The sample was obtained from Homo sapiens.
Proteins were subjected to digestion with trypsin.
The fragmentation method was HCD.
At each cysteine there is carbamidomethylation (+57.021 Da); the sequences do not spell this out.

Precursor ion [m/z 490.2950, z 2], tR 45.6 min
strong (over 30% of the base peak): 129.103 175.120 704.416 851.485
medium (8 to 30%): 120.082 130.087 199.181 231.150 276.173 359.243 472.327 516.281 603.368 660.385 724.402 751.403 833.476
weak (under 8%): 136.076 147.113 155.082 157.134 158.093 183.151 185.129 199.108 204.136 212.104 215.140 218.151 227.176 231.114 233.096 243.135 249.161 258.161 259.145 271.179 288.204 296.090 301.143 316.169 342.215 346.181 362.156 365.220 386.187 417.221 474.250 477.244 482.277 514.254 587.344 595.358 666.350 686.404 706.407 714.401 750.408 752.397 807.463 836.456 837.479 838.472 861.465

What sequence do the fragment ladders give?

With a charge of 2+, the precursor at m/z 490.2950 amounts to 978.575 Da as a neutral molecule.

y-ion series, C-terminus onward, starting at 19.018 (water plus a proton):
y1 175.120: +156.102 = R
y2 288.204: +113.084 = L/I
y3 359.243: +71.039 = A
y4 472.327: +113.084 = L/I
y5 603.368: +131.041 = M
y6 704.416: +101.048 = T
y7 851.485: +147.069 = F
Delta (MH+ - last y): 128.10 = K

The peptide in the match is KFTMLALR, at 978.568 Da by calculation. Telling L from I takes more than these masses.

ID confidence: 0.99
Ion assignments: [(175.120, "y1"), (288.204, "y2"), (359.243, "y3"), (472.327, "y4"), (603.368, "y5"), (704.416, "y6"), (851.485, "y7"), (276.173, "b2"), (158.093, "y1-NH3"), (271.179, "y2-NH3"), (342.215, "y3-NH3"), (686.404, "y6-H2O"), (833.476, "y7-H2O"), (258.161, "b2-H2O"), (259.145, "b2-NH3"), (157.134, "int. LA-CO"), (185.129, "int. LA"), (233.096, "int. TM"), (316.169, "int. MLA"), (346.181, "int. TML"), (417.221, "int. TMLA"), (120.082, "imm(F)")]